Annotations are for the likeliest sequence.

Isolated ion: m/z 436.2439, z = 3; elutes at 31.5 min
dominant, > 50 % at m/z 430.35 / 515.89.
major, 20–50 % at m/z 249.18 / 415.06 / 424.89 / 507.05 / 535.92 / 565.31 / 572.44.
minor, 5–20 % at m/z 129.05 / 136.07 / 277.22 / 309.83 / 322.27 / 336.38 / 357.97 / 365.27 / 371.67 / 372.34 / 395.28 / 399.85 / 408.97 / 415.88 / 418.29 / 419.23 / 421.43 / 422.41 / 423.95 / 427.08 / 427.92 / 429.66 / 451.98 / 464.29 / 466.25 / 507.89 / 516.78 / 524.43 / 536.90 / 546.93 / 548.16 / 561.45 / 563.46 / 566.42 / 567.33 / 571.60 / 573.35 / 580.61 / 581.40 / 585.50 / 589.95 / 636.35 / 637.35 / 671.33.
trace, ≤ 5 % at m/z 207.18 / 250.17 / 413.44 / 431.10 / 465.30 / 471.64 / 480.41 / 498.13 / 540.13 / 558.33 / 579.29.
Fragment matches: 515.89 y9^2+, 430.35 p-H2O^3+, 572.44 y10^2+, 249.18 a2, 507.05 b9^2+ or y9-H2O^2+, 565.31 y5, 336.38 b5^2+, 636.35 y6, 371.67 b6^2+, 277.22 b2, 464.29 y4, 566.42 y5 isotope, 136.07 imm(Y), 671.33 b5, 365.27 y3, 637.35 y6 isotope, 129.05 y1-H2O, 465.30 y4 isotope
Best match: YLKEHATVAFK (prob. 99%)
Calculated monoisotopic mass: 1305.7081 Da; Mass error: +1.3 ppm; Bonds covered: 6 of 10; Observed mass: 1305.710 Da; Order not fixed by the main ion series: K3-H5, A9-K11

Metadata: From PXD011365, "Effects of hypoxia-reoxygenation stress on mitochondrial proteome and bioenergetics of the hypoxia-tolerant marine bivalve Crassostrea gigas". Organism of origin: Magallana gigas. Conditions of this sample: material: gill mitochondria; extract: phosphoprotein-enriched mitochondrial proteins. Protein digestion was performed with trypsin. Fragmented using CID. Fragments were measured at unit resolution, so match them within 0.5 m/z.